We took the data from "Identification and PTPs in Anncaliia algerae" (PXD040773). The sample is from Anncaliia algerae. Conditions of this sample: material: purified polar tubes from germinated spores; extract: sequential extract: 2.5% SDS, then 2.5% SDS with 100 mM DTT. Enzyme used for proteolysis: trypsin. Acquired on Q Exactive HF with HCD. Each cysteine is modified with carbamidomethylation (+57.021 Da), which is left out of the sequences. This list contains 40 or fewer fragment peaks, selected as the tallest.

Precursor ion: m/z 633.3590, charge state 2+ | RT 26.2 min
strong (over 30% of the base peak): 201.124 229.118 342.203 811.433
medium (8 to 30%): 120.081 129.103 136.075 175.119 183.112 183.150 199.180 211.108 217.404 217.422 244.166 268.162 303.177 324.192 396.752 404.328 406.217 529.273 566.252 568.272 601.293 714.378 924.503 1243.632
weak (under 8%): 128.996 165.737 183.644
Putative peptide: EVIIPLGGNEPK
Estimated probability: 99%
Modified residues: none | Chemical formula: C57H96N14O18 | Share of listed intensity explained: 68% | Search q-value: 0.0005 | From protein: Ribosomal protein L21e (H312_00787, A0A059F3R4) | Protein's organism: Anncaliia algerae | Measured neutral mass: 1264.703 Da | Order not fixed by the main ion series: E1-V2, G7-E10, P11-K12
Assignments: 129.103 [y1-H2O], 201.124 [a2], 211.108 [b2-H2O], 229.118 [b2], 244.166 [y2], 324.192 [b3-H2O], 342.203 [b3], 406.217 [y8++], 568.272 [internal PLGGNE], 601.293 [y6], 714.378 [y7], 811.433 [y8]